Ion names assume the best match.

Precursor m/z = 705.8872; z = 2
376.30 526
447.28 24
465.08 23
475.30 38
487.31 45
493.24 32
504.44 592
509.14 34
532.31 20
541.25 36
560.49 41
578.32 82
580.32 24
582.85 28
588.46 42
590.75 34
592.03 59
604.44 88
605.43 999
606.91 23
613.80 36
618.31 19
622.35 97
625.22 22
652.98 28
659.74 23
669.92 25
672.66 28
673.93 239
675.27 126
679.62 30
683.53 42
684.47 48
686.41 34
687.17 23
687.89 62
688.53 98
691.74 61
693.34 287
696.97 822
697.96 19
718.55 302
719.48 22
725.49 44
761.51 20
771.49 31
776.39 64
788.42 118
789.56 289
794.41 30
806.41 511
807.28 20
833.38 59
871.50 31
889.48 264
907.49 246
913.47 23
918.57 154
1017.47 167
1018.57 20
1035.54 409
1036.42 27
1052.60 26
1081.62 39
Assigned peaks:
376.30 → y1
475.30 → b4-H2O
487.31 → y2-NH3
493.24 → b4
504.44 → y2
588.46 → y3-NH3
604.44 → b5-H2O
605.43 → y3
622.35 → b5
675.27 → b6-H2O
693.34 → b6
696.97 → precursor-H2O²⁺
718.55 → y4
719.48 → y4 iso1
771.49 → y5-H2O
788.42 → b7-H2O
789.56 → y5
806.41 → b7
807.28 → b7 iso1
889.48 → b8-H2O
907.49 → b8
918.57 → y6
1017.47 → b9-H2O
1035.54 → b9
1036.42 → b9 iso1
1081.62 → y7
Proposed sequence: LDTYEALTQK(+229.16) (secure, 99%)
Mods: a TMT 6/10/11-plex tag on K10
Chemical formula: C60[13C]4H104N13[15N]O21
Monoisotopic mass: 1409.7605 Da
Mass error: -0.5 ppm
Explained intensity: 80%
Bond coverage: 7 of 9
Protein match: Transferrin receptor protein 1 (Tfrc, Q62351)
Location: 573-582
Protein's organism: Mus musculus
Neutral mass: 1409.760 Da

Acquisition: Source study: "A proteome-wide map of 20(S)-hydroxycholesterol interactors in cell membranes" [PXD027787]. Sample from Mus musculus. Sample details: strain: NIH3T3; material: cell lysate; extract: biotinylated 20(S)-hydroxycholesterol probe pulldown; method: TMT6plex labelling, real-time search. The digesting enzyme was trypsin. Ion dissociation was performed by CID. MS2 resolution: low (0.5 m/z tolerance).